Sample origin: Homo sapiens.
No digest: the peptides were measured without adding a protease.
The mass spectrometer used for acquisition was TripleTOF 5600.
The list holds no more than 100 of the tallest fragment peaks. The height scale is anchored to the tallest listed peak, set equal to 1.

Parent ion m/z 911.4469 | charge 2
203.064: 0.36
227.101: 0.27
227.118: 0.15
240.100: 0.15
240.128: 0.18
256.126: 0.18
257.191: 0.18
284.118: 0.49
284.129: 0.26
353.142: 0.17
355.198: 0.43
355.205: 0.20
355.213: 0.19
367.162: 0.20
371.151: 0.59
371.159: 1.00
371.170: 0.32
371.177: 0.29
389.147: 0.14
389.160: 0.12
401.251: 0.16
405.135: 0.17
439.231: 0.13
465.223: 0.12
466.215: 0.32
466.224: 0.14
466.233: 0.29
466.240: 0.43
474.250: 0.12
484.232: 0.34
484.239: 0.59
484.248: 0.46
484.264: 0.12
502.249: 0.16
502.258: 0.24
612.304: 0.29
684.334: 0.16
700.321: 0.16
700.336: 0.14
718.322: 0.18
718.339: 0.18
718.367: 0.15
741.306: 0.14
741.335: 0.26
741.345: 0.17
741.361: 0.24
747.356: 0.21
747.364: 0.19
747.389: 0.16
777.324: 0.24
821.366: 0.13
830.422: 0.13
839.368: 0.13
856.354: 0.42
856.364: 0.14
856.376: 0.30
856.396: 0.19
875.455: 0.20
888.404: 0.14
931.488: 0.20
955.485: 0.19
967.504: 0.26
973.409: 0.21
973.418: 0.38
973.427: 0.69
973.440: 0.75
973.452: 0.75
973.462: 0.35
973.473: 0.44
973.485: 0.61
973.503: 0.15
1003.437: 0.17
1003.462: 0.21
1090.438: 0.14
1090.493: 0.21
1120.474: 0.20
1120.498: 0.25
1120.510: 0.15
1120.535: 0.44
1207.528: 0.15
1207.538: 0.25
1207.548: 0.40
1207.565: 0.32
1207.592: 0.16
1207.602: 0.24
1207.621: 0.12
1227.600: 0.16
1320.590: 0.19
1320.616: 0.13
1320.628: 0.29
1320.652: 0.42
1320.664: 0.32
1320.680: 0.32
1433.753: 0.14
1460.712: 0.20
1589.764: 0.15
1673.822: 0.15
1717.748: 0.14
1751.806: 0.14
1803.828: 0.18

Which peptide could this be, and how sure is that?
DSVSIISFPEKEQEDV
How sure: 99%

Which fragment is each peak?
203.064  b2
284.129  b3-18
371.159  b4-18
389.160  b4
484.239  b5-18
502.249  b5
747.356  y6
973.452  y8
1120.510  y9
1207.548  y10
1320.628  y11
1460.712  b13
1589.764  b14